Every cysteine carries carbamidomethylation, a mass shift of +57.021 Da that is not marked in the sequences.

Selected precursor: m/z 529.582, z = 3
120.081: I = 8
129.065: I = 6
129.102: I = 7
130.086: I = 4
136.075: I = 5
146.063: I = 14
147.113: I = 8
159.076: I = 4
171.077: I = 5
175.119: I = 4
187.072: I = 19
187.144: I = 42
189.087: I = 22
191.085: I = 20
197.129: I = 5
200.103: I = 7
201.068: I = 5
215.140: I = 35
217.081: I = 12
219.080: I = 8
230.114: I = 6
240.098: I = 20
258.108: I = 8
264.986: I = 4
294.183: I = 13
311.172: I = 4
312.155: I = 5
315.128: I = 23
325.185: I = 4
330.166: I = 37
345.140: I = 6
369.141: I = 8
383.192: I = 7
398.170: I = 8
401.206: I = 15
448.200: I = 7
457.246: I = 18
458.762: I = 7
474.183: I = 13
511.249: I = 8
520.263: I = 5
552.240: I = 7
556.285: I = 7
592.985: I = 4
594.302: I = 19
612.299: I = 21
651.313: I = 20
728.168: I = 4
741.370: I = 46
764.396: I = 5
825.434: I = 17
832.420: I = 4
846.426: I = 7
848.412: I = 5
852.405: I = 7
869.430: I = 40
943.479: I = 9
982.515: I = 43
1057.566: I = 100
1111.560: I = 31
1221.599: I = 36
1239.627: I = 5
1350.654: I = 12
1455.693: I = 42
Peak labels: 147.113 (y(1) +K); 294.183 (y(2) +F); 457.246 (y(3) +Y); 594.302 (y(4) +H); 741.370 (y(5) +F); 869.430 (y(6) +Q); 982.515 (y(7) +L); 1111.560 (y(8) +E); 556.285 (y(8)²⁺); 1239.627 (y(9) +Q); 1455.693 (y(11) +SE); 219.080 (b(2) +MS); 129.102 (y(1)-H2O); 130.086 (y(1)-NH3); 852.405 (y(6)-NH3); 1221.599 (y(9)-H2O); 1350.654 (y(10)-H2O); 201.068 (b(2)-H2O); 191.085 (a(2)); 345.140 (internal SEQ); 448.200 (internal FHY); 474.183 (internal SEQE); 120.081 (imm F); 136.075 (imm Y)
Assignment: MSEQELQFHYFK
Posterior probability: 99%
PTMs: none; Chemical formula: C73H103N17O21S; Theoretical neutral mass: 1585.7235 Da; Bond coverage: 11 of 11; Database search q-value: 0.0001; Neutral mass: 1585.724 Da; Order not fixed by the main ion series: none

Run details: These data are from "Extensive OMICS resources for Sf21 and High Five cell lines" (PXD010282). The study covers Spodoptera frugiperda and Trichoplusia ni. Sample conditions: strain: High Five; material: cells; extract: tryptic peptides, high pH reversed-phase prefractionated; method: MaxQuant Andromeda peak list, HCD FTMS. Peptides were generated by digestion with trypsin. Processing: isotope clusters collapsed and converted to charge 1; other peaks left as measured.